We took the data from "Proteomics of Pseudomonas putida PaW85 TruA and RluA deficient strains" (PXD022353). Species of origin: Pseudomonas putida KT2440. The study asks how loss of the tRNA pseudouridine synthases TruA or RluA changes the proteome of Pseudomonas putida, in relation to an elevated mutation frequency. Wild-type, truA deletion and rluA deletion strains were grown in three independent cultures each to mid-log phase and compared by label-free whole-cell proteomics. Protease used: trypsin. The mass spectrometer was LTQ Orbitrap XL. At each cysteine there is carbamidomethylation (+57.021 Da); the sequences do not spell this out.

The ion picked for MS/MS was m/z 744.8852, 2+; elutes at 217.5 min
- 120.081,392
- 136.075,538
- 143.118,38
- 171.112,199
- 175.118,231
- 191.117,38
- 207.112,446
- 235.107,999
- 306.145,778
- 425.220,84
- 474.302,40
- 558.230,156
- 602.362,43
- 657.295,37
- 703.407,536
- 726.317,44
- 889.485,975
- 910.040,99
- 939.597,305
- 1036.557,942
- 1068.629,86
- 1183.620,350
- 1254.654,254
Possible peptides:
1. YAAFFWTQSLVR, almost certain
PTMs: none; Elemental formula: C73H101N17O17; Error: -0.2 ppm; Cleavages seen: 8 of 11; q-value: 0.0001; From protein: PKHD-type hydroxylase PP_0862 (PP_0862, Q88PI8); Precursor neutral mass: 1487.756 Da
Fragment annotation:
| m/z | ion |
|---|---|
| 175.118 | y1 |
| 474.302 | y4 |
| 602.362 | y5 |
| 703.407 | y6 |
| 889.485 | y7 |
| 1036.557 | y8 |
| 1183.620 | y9 |
| 1254.654 | y10 |
| 235.107 | b2 |
| 306.145 | b3 |
| 207.112 | a2 |
| 120.081 | immonium F |
| 136.075 | immonium Y |